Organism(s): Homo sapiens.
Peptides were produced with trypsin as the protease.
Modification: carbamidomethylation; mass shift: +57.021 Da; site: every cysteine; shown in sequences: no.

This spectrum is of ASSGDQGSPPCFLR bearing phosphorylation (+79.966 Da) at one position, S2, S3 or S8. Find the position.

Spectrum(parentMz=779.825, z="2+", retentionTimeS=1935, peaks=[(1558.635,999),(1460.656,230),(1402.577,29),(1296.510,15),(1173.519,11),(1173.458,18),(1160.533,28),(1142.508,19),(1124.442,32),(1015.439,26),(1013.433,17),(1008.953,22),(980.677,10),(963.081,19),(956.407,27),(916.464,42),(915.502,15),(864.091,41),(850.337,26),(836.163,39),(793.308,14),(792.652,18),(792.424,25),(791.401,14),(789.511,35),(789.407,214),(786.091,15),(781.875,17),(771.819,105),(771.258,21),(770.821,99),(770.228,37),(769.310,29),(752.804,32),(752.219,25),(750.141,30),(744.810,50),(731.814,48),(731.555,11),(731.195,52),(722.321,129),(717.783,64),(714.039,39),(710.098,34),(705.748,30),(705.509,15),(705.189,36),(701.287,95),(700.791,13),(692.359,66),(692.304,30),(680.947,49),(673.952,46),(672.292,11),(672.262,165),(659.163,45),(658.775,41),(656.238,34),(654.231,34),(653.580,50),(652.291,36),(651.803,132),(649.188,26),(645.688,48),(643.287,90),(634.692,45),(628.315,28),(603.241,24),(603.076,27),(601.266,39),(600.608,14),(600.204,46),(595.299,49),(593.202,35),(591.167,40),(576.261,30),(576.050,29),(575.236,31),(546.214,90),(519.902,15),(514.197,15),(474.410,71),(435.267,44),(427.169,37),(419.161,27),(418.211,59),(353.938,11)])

The modification resides on S8; written in full, ASSGDQGS(+79.97)PPCFLR. Localization to S8 is in line with b6 at 546.214, b7 at 603.241 and y7 at 956.407; localization to S3 is not. S8 accounts for b6 at 546.214, b7 at 603.241 and y7 at 956.407, which S2 cannot do.

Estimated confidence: 99%
Identified fragments: 435.267 = y3 | 546.214 = b6 | 595.299 = y4 | 603.241 = b7 | 651.803 = y12-H3PO4++ | 672.262 = b8-H3PO4 | 692.359 = y5 | 700.791 = y12++ | 752.219 = b8-H2O | 769.310 = b9-H3PO4 | 770.228 = b8 | 770.821 = precursor-H2O++ | 789.407 = y6 | 956.407 = y7 | 1013.433 = y8 | 1124.442 = y9-NH3 | 1173.458 = b12-H3PO4 | 1296.510 = y11-NH3 | 1558.635 = precursor